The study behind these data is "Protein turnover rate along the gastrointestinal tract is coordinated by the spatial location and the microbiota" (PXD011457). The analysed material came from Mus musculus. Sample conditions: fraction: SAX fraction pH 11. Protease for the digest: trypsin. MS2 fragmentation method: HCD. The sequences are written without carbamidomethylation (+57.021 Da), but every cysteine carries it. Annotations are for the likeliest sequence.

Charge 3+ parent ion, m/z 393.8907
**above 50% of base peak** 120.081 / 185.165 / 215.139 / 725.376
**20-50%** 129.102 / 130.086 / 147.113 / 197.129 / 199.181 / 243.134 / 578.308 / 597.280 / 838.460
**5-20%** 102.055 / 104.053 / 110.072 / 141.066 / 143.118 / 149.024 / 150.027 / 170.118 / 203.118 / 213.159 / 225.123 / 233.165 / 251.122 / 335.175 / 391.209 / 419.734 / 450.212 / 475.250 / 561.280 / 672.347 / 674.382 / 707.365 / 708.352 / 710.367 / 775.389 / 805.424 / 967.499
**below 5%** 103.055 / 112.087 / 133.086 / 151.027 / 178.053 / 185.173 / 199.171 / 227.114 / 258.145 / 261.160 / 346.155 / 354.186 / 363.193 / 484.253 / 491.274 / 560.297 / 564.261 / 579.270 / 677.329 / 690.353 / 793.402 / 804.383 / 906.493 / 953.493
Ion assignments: [(147.113, "y1 +K"), (335.175, "y3 +GM"), (491.274, "y4 +R"), (578.308, "y5 +S"), (725.376, "y6 +F"), (363.193, "y6++"), (838.460, "y7 +L"), (419.734, "y7++"), (967.499, "y8 +E"), (484.253, "y8++"), (213.159, "b2 +VL"), (129.102, "y1-H2O"), (130.086, "y1-NH3"), (560.297, "y5-H2O"), (561.280, "y5-NH3"), (707.365, "y6-H2O"), (708.352, "y6-NH3"), (354.186, "y6-H2O++"), (475.250, "y8-H2O++"), (185.165, "a2"), (215.139, "int LE-CO"), (225.123, "int LE-H2O"), (233.165, "int LF-CO"), (243.134, "int LE"), (261.160, "int LF"), (391.209, "int FSR"), (102.055, "imm(E)"), (104.053, "imm(M)"), (112.087, "imm(R-NH3)"), (120.081, "imm(F)")]
Rank 1: VLELFSRGMK - very strong
Elemental formula: C53H90N14O14S
Monoisotopic mass: 1178.6482 Da
Precursor error: +1.8 ppm
Backbone bonds with an ion: 7 of 9
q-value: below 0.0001
From protein: N-acetyltransferase domain-containing protein (Nat8f4, Q8CID2)
Organism: Mus musculus
Measured neutral mass: 1178.650 Da
Stretches of unproven order: V1-L2, G8-M9